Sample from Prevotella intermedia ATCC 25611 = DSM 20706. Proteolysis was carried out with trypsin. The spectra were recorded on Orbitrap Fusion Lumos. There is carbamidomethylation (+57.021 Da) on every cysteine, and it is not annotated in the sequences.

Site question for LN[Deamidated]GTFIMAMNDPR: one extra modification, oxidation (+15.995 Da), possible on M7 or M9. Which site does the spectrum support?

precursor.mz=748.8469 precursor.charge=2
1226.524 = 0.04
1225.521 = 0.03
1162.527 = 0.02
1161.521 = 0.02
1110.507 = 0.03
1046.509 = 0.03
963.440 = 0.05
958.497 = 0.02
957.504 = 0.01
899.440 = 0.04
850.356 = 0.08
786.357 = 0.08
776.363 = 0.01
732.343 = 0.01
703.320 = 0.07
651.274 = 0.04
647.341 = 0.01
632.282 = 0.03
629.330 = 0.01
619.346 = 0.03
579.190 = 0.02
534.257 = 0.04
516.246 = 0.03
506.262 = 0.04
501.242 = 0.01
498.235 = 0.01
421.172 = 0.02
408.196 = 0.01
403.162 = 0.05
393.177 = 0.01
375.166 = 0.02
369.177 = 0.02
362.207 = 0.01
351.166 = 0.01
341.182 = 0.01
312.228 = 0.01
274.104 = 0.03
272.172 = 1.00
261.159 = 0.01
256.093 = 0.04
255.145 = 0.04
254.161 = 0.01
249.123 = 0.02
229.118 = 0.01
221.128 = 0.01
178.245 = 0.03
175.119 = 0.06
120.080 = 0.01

y(5) at 632.282 and y(6) at 703.320 will fit M7 but will not fit M9. Localized to M7: LN[Deamidated]GTFIM[Oxidation]AMNDPR.

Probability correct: 0.98
Peak assignments: {"imm(F)": 120.080, "y(1)": 175.119, "internal TF-CO": 221.128, "b(2)": 229.118, "internal TF": 249.123, "y(2)-H2O": 254.161, "y(2)-NH3": 255.145, "internal N[Deamidated]GT-H2O": 256.093, "internal FI": 261.159, "y(2)": 272.172, "internal N[Deamidated]GT": 274.104, "internal TFI": 362.207, "b(4)-H2O": 369.177, "internal FIM[Oxidation]": 408.196, "internal N[Deamidated]GTF": 421.172, "y(4)": 501.242, "a(5)": 506.262, "b(5)-H2O": 516.246, "b(5)": 534.257, "a(6)": 619.346, "b(6)-H2O": 629.330, "y(5)": 632.282, "b(6)": 647.341, "y(6)": 703.320, "b(7)-H2O": 776.363, "y(7)-CH4SO": 786.357, "y(7)": 850.356, "y(8)-CH4SO": 899.440, "y(8)": 963.440, "y(9)-CH4SO": 1046.509, "b(11)-CH4SO": 1161.521, "b(11)-CH4SO+i": 1162.527, "b(11)": 1225.521, "b(11)+i": 1226.524}